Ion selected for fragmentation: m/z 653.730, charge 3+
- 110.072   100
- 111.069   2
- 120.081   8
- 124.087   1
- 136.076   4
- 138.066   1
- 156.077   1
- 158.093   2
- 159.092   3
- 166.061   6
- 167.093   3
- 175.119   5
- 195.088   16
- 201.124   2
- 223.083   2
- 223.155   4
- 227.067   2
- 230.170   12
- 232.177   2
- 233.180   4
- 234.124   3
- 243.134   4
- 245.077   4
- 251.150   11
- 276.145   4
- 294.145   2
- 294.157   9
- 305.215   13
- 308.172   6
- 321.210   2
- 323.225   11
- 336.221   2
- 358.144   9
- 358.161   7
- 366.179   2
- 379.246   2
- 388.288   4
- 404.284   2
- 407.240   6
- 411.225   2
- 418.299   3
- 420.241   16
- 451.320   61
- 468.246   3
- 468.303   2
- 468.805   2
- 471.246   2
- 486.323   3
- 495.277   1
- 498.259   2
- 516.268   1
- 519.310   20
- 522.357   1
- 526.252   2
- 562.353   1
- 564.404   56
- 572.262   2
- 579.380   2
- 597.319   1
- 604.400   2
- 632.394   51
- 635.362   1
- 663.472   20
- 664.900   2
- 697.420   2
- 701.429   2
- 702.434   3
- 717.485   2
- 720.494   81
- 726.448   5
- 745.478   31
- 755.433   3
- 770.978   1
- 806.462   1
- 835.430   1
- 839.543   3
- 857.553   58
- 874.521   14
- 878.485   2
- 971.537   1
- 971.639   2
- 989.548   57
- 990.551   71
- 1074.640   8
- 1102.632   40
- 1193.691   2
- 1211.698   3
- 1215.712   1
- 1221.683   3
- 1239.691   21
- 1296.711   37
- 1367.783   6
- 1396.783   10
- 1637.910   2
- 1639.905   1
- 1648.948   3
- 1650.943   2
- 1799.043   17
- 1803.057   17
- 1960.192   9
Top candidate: [+304.2071]-DVLLEDIHGVIK[+304.2071]
Certainty: 0.99
Also possible: none
Molecular formula: C77[13C]14H153N17[15N]4O25; Intensity explained: 79%; Cleavages seen: 11 of 11; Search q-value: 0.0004; Protein: Epoxide hydrolase 3 (LOC103050210, A0A9F2QBI1); Location: 147-158; Protein's organism: Python bivittatus; Residues whose order the peaks leave open: none
Fragment matches: immonium H (110.072) | int. HG-CO (167.093) | int. HG (195.088) | int. IH-CO (223.155) | int. ED-H2O (227.067) | int. LE (243.134) | int. ED (245.077) | int. IH (251.150) | int. HGV (294.157) | cleaved tag (305.215) | int. IHG (308.172) | int. LED (358.161) | int. DIH (366.179) | int. IHGV (407.240) | b1 (420.241) | y1 (451.320) | int. LLED (471.246) | b2 (519.310) | y2 (564.404) | a3 (604.400) | b3 (632.394) | y3 (663.472) | a4 (717.485) | y4 (720.494) | b4 (745.478) | y5 (857.553) | b5 (874.521) | b6-H2O (971.537) | b6 (989.548) | b6+i (990.551) | a7 (1074.640) | b7 (1102.632) | a8 (1211.698) | b8-H2O (1221.683) | b8 (1239.691) | b9 (1296.711)

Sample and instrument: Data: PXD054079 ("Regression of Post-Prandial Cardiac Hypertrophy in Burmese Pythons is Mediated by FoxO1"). This one is from Python bivittatus. Sample details: material: heart ventricle tissue; mixed: pooled feeding timepoints (TMT multiplex). Protease used: trypsin. The data come from Q Exactive HF-X. Fragments with a clear isotope pattern were recalculated as singly charged ions.